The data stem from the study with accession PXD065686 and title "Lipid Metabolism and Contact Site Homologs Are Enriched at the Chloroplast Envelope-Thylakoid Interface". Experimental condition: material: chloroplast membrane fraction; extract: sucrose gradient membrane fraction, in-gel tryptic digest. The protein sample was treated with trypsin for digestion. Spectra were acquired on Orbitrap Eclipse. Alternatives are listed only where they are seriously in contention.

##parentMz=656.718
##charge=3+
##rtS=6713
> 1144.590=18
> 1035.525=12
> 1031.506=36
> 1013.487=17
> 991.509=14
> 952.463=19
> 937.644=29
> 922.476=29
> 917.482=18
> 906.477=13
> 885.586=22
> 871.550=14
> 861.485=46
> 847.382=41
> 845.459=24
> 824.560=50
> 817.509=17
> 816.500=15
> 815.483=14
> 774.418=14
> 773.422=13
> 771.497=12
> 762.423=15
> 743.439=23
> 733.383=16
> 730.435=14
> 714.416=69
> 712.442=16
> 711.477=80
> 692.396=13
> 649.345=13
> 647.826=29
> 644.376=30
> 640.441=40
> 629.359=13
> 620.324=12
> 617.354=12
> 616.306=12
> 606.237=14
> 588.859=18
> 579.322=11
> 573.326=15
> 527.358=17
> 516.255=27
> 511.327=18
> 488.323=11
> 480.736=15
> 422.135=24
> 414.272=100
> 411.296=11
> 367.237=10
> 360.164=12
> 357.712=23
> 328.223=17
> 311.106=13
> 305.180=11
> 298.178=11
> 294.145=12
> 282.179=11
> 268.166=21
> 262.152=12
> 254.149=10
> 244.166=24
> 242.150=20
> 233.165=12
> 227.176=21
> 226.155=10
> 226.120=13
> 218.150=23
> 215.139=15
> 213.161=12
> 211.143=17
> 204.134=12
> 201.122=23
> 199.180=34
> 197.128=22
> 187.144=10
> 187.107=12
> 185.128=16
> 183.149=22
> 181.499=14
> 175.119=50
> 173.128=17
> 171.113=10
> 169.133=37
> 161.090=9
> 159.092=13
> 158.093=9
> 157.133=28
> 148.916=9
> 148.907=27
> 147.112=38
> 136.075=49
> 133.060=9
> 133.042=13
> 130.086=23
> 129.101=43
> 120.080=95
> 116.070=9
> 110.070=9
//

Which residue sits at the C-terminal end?
K, lysine.

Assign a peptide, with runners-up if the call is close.
* TSSSDQLQIALIAILPVAK: very strong

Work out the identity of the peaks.
129.101 y1-H2O
130.086 y1-NH3
147.112 y1
161.090 a2
201.122 y2-NH3
218.150 y2
268.166 int PVA
411.296 int IALI
414.272 y4
527.358 y5
606.237 b6
640.441 y6
711.477 y7
824.560 y8
847.382 b8
937.644 y9
1013.487 b10-H2O
1031.506 b10
1144.590 b11

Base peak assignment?
The ion y4 gives the peak at m/z 414.272; it corresponds to the last 4 residues (PVAK), charge 1+.